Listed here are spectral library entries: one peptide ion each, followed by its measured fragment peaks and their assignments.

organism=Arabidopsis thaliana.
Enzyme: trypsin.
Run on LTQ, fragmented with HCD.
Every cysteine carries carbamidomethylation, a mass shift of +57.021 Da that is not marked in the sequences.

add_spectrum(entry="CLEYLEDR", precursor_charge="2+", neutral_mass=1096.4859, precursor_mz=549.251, mass=[101.071,104.053,110.071,120.081,129.102,130.065,133.043,136.076,155.118,157.097,157.133,162.022,166.086,175.119,179.048,181.043,183.112,185.128,187.107,205.100,217.136,229.100,243.132,245.129,246.127,274.121,280.096,290.145,296.151,324.145,378.177,403.164,419.187,532.273,695.335,755.348,806.367,824.376,854.380,937.462], relInt=[5.45,6.05,17.63,10.65,9.43,5.98,23.41,18.91,9.79,6.68,7.59,6.76,6.02,29.74,31.35,5.73,8.76,9.88,10.13,5.62,24.05,13.94,7.37,13.32,100.00,22.09,5.76,15.10,5.39,12.72,11.54,15.04,10.15,17.70,29.54,12.82,9.85,48.63,8.16,6.07], annotation=["","","","","","","a1","imm. Y","","","","","","y1","","","","","","","","","int LE","","a2","b2","","y2","","","","b3","y3","y4","y5","","y6-18","y6","","y7"])
Certainty: high

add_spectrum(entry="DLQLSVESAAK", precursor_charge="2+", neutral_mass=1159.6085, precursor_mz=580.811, mass=[101.071,110.071,120.081,129.102,130.086,136.075,147.112,155.081,173.091,175.119,185.164,187.144,197.128,198.087,200.139,201.123,204.134,229.117,230.113,244.165,252.133,301.186,320.160,341.181,357.175,376.219,402.234,446.200,457.750,505.259,620.340,636.332,638.349,691.361,747.368,764.391,804.446,806.441,835.430,915.480], relInt=[41.19,16.81,62.21,48.80,14.60,27.83,30.20,13.39,11.59,14.67,11.06,12.25,11.00,11.38,10.50,83.50,18.29,30.37,11.87,14.34,15.28,100.00,53.32,13.28,21.03,11.82,17.05,10.98,15.36,12.95,21.22,26.07,36.84,34.28,12.79,12.54,27.61,19.36,11.90,10.60], annotation=["imm. Q","","","y1-18","y1-17","","y1","","","","","","","","y2-18","a2","","b2","int SAA","","","","","","b3","y4","","","y9-18(2+)","y5","","","b6-18","y7","","","y8","","","y9-17"])
Certainty: high